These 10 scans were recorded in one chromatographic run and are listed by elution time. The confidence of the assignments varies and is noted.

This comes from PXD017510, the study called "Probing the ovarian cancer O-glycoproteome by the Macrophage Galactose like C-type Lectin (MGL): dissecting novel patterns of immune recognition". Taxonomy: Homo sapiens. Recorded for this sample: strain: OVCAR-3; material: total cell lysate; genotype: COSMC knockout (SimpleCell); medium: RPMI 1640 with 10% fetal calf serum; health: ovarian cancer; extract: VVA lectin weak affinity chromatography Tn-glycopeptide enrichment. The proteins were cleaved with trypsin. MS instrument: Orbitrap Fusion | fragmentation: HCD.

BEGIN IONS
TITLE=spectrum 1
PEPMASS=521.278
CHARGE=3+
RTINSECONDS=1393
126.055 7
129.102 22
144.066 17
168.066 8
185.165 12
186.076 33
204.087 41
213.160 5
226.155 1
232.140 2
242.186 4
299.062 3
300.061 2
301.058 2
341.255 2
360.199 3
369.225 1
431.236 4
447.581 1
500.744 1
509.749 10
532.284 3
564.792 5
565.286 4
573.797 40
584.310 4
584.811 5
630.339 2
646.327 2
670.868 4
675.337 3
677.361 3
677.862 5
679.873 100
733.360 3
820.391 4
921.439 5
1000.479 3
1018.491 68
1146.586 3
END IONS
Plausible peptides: not identified
Precursor neutral mass: 1560.812 Da

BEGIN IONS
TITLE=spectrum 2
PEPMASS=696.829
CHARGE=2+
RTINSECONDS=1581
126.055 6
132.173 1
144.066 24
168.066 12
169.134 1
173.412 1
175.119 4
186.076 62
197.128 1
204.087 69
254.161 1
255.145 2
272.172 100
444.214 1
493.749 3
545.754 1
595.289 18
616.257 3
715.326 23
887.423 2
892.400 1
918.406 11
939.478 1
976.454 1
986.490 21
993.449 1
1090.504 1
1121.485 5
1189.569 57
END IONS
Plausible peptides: unknown
Precursor neutral mass: 1391.643 Da

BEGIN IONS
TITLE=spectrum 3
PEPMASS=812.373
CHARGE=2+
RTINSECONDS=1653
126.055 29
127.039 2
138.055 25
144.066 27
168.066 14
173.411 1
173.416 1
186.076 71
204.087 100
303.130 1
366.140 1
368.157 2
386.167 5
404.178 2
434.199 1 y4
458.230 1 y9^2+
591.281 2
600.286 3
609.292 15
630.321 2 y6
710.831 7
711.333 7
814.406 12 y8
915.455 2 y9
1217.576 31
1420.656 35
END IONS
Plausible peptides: {"GS(+203.08)GT(+203.08)TPSPVSGDR": "less likely, 35%", "other": "more likely than not, 65%"}
Precursor neutral mass: 1622.731 Da

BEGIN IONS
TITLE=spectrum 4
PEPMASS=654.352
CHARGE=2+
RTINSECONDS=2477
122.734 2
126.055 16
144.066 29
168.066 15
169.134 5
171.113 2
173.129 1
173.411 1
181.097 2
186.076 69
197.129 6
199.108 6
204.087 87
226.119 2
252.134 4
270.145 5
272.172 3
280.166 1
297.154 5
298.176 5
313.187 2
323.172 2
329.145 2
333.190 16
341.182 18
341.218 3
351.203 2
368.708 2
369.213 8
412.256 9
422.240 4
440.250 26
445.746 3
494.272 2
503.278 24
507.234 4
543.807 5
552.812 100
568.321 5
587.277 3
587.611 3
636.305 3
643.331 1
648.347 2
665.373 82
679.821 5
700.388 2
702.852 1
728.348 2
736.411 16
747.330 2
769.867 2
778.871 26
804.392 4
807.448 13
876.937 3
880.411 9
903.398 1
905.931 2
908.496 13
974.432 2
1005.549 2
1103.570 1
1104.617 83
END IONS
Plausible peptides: none found
Precursor neutral mass: 1306.689 Da

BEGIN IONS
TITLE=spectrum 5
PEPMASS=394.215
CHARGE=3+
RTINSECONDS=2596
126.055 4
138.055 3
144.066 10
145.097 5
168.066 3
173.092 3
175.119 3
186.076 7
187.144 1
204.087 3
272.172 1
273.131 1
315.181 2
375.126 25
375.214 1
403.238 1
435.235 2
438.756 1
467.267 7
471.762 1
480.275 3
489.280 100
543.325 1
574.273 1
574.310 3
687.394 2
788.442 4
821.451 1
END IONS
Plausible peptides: unassigned
Precursor neutral mass: 1179.623 Da

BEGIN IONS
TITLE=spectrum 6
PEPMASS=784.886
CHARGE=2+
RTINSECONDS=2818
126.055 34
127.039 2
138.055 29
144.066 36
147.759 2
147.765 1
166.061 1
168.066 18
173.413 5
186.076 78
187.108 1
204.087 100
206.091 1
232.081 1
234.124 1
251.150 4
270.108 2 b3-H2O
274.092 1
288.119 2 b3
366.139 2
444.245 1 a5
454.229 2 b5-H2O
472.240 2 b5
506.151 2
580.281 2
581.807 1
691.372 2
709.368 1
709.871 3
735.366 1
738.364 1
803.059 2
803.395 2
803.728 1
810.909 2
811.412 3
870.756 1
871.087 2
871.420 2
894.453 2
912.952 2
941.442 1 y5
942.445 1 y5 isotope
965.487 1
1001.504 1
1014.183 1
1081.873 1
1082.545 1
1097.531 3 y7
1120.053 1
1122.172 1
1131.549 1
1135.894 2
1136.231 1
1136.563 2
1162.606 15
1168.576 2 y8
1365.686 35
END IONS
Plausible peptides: {"GTELAGVT(+203.08)TT(+203.08)GR": "less likely, 10%", "GTELAGVT(+203.08)T(+203.08)TGR": "less likely, 10%", "GTELAGVTT(+203.08)T(+203.08)GR": "less likely, 10%", "other": "more likely than not, 70%"}
Precursor neutral mass: 1567.757 Da

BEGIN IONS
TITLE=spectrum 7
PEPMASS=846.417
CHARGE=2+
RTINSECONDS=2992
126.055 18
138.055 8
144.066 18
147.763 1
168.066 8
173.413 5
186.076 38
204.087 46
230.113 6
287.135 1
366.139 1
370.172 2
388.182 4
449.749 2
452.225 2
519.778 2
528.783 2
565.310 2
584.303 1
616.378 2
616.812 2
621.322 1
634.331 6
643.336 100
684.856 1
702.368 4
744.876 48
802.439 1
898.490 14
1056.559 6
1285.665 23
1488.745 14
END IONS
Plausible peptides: none found
Precursor neutral mass: 1690.819 Da

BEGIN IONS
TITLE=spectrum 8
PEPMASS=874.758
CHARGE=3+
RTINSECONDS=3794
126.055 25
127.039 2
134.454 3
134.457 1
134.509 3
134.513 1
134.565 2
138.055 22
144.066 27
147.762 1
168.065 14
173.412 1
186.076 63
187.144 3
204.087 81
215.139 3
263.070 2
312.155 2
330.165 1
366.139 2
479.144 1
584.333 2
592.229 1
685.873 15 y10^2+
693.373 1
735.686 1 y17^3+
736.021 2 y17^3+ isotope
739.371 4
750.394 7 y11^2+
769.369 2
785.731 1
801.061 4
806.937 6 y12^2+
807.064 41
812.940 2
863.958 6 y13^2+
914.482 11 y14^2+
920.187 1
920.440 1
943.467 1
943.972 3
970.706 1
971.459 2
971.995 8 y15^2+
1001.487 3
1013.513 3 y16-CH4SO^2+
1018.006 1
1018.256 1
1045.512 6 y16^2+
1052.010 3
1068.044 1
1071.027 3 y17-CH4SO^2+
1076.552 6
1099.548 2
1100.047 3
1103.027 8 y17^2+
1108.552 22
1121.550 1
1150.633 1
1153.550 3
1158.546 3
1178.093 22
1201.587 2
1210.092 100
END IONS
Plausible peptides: {"IT(+203.08)DM(+15.99)DTNLEPVT(+203.08)RSPQNLR": "less likely, 15%", "IT(+203.08)DM(+15.99)DTNLEPVTRS(+203.08)PQNLR": "less likely, 10%", "IT(+203.08)DM(+15.99)DTNLEPVTRSPQN(+203.08)LR": "less likely, 10%", "other": "more likely than not, 65%"}
Precursor neutral mass: 2621.252 Da

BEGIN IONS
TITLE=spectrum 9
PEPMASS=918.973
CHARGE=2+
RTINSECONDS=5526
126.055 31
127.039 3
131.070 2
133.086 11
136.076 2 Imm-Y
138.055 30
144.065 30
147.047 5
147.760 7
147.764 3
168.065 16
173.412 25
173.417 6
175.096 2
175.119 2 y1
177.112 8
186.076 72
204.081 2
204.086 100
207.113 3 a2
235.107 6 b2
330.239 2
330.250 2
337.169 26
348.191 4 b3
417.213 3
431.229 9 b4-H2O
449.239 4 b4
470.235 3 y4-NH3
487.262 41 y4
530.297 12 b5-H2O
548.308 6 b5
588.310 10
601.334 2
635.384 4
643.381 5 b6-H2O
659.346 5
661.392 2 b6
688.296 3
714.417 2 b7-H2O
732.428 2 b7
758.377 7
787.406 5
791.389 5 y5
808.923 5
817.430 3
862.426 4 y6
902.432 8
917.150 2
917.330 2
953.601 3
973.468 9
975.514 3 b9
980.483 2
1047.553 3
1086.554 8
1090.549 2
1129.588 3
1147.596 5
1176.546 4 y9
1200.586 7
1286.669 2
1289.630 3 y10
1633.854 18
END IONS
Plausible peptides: {"AYLTVLADQAT(+203.08)PTNR": "more likely than not, 75%", "other": "less likely, 25%"}
Precursor neutral mass: 1835.931 Da

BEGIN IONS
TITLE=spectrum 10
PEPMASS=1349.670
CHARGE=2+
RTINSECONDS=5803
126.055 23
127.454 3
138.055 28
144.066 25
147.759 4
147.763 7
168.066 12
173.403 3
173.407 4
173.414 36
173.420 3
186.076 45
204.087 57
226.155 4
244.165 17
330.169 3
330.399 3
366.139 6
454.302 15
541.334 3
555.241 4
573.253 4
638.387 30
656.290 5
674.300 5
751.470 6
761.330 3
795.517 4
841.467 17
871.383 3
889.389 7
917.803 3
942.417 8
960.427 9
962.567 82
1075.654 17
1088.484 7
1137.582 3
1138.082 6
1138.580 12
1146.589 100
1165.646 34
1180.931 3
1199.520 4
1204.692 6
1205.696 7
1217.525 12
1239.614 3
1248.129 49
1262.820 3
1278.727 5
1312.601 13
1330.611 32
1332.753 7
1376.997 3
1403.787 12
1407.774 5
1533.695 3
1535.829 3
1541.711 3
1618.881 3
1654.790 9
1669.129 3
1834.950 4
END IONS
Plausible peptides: none found
Precursor neutral mass: 2697.325 Da